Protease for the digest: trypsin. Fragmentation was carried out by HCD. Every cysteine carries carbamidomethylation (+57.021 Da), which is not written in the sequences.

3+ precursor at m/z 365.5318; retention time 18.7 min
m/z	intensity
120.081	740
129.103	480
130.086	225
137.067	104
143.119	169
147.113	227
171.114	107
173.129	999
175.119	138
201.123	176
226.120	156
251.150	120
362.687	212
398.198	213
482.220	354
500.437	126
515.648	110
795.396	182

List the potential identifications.
SLVANKFCR (99%)

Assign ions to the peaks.
y1+: 175.119
y3+: 482.220
y5++: 362.687
y6+: 795.396
y6++: 398.198
b2+: 201.123
a2+: 173.129
int(VA-CO): 143.119
int(VA): 171.114
imm(F): 120.081